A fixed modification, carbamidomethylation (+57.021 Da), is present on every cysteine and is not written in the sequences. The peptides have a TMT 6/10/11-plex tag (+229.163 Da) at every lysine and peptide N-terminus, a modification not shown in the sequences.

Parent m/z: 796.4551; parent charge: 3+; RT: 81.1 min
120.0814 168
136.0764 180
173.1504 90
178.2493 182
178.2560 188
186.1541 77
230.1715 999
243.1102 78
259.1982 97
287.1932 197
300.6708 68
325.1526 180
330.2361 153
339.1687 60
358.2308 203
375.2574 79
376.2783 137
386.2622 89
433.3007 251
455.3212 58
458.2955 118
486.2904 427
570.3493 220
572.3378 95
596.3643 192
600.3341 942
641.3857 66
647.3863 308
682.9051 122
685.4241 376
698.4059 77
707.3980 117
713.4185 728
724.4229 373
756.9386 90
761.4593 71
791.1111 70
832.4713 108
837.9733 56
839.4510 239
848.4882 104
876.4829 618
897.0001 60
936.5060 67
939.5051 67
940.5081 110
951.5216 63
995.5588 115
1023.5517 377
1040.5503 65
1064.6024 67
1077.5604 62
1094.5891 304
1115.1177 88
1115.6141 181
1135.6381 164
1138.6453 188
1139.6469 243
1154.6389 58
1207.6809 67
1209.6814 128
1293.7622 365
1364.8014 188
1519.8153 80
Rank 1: GAQNIYFAPKDQYGK (confident)
Modified residues: only the fixed ones | Theoretical neutral mass: 2386.3254 Da | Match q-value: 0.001 | Source protein: Putative cell wall binding repeat 2-containing protein (Dhaf_4483, B8FWI6) | Neutral mass: 2386.343 Da
Annotated peaks:
mz,ion
230.1715,intact tag
600.3341,b4
713.4185,b5
876.4829,b6
486.2904,b3
1023.5517,b7
685.4241,a5
724.4229,y4
1293.7622,y7
647.3863,y7^2+
1094.5891,b8
433.3007,y2
839.4510,y5
570.3493,int(PKD)
358.2308,b2
287.1932,b1
596.3643,y3
1364.8014,y8
136.0764,imm Y
120.0814,imm F
330.2361,a2
376.2783,y1
682.9051,y8^2+
458.2955,a3
707.3980,y4-NH3
995.5588,a7
832.4713,b11^2+
848.4882,a6
259.1982,a1
572.3378,a4
243.1102,int(QN)
698.4059,int(PKDQ)
641.3857,int(APKD)
1077.5604,b8-NH3
455.3212,int(PK)
837.9733,y10^2+

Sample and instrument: This sample is of Desulfitobacterium hafniense DCB-2 origin. Sample details: strain: DCB-2; material: cells; extract: OFF-Gel peptide fraction; fraction: 11. Enzyme: trypsin. Data were collected with HCD fragmentation on Orbitrap Fusion Lumos.